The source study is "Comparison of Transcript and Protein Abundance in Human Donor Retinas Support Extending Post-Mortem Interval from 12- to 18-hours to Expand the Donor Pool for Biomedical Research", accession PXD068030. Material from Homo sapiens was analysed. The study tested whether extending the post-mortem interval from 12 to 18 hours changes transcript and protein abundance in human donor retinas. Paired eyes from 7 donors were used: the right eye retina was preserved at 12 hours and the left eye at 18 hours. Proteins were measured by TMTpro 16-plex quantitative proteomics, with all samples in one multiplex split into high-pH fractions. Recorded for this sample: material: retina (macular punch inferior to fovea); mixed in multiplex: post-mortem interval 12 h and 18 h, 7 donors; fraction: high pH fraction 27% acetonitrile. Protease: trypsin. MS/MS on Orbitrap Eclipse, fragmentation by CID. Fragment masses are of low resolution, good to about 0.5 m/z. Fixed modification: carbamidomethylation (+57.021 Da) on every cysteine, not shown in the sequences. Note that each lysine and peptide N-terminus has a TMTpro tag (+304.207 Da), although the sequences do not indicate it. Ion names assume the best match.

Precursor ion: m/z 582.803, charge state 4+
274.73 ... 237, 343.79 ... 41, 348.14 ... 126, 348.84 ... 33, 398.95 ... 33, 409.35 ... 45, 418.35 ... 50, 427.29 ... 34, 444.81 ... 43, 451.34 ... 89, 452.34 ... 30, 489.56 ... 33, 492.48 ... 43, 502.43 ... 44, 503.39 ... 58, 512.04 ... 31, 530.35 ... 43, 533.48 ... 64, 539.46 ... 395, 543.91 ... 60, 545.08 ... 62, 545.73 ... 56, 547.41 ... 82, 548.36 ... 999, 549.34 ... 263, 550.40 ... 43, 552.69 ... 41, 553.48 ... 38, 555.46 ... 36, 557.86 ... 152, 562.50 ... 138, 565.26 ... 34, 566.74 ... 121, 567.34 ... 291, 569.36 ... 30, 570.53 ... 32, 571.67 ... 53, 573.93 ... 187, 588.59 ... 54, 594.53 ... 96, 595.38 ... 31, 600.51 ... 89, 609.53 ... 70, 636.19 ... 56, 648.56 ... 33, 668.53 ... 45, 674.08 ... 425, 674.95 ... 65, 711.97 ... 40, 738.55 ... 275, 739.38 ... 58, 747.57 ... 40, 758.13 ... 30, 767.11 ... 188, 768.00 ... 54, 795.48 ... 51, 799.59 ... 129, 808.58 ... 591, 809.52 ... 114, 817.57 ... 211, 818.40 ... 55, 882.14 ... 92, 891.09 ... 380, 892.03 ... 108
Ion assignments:
451.34	y1
548.36	y2
274.73	y2^2
348.14	y3^2
418.35	b1
674.08	b9^2
738.55	b10^2
767.11	b11^2
891.09	b13^2
547.41	y7-H2O^2
600.51	b8-H2O^2
808.58	b12-H2O^2
817.57	b12^2 or b4
882.14	b13-H2O^2 or y13-NH3^2
452.34	y1 iso1
Possible identities: {"LMHMADTIEEGTM[Oxidation]PK": "99%"}
PTMs: oxidation on M13; Chemical formula: C87[13C]14H168N20[15N]4O31S3; Calculated mass: 2327.1821 Da; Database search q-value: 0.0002; Protein: Guanine nucleotide-binding protein G(t) subunit alpha-1 (GNAT1, P11488); Taxon: Homo sapiens; Neutral mass: 2327.183 Da; Residues whose order the peaks leave open: M2-E9